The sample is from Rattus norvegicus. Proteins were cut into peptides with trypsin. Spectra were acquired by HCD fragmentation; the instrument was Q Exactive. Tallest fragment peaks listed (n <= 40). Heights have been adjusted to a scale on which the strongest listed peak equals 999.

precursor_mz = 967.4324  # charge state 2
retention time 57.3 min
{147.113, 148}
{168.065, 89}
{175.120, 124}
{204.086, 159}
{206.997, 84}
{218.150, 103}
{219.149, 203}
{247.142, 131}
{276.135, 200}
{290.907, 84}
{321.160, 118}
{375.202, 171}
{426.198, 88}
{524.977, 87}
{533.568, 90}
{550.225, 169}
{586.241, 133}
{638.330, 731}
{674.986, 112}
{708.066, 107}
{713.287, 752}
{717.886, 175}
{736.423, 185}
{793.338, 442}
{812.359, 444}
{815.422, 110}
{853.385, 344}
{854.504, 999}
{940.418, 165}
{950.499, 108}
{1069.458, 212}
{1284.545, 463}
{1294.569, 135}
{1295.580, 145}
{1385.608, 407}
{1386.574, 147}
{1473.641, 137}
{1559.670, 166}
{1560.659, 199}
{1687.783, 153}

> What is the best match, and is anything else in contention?
VFQSSTSQEQVYNDCAK (prob. 99%)

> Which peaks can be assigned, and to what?
y1 at 147.113 | y2 at 218.150 | a2 at 219.149 | b2 at 247.142 | int(FQ) at 276.135 | y3 at 321.160 | b3 at 375.202 | y5 at 550.225 | y6 at 713.287 | y7 at 812.359 | y8 at 940.418 | y9 at 1069.458 | y11 at 1284.545 | y12 at 1385.608 | y14 at 1559.670

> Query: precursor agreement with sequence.
The theoretical value, m/z 967.4335, yields a relative error of -1.1 ppm.

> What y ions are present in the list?
y1, y2, y3, y5, y6, y7, y8, y9, y11, y12 and y14.